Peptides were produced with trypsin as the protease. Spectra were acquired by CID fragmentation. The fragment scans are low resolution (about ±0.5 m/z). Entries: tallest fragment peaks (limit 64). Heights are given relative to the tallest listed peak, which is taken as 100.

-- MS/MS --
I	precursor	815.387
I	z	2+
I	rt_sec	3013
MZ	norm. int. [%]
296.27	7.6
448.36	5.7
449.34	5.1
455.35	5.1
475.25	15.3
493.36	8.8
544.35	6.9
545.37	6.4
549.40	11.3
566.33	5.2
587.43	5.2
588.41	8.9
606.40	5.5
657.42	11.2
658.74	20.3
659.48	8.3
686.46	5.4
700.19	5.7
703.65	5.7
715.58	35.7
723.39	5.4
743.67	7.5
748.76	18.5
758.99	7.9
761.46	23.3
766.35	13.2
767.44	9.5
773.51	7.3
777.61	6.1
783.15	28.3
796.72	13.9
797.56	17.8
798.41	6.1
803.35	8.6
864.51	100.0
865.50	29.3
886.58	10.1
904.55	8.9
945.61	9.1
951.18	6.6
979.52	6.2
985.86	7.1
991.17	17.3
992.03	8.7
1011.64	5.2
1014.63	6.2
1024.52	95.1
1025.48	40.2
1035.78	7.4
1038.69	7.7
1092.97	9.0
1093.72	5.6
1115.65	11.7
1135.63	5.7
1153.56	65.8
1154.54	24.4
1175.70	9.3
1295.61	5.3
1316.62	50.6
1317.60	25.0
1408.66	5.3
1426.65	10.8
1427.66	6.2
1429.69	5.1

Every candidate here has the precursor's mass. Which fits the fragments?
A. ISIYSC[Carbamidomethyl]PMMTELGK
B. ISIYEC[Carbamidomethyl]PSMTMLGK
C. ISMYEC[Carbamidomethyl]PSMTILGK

Result: B, ISIYEC[Carbamidomethyl]PSMTMLGK.

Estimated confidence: very strong
Assignments: {"296.27": "b3-H2O", "448.36": "y4", "549.40": "y5", "588.41": "b5-H2O", "606.40": "b5", "658.74": "y11(2+)", "715.58": "y12(2+)", "758.99": "y13(2+)", "766.35": "b6", "767.44": "y7", "864.51": "y8", "865.50": "y8 iso1", "1024.52": "y9", "1025.48": "y9 iso1", "1135.63": "y10-H2O", "1153.56": "y10", "1154.54": "y10 iso1", "1295.61": "b11-H2O", "1316.62": "y11", "1317.60": "y11 iso1", "1408.66": "b12-H2O", "1426.65": "b12", "1427.66": "b12 iso1", "1429.69": "y12"}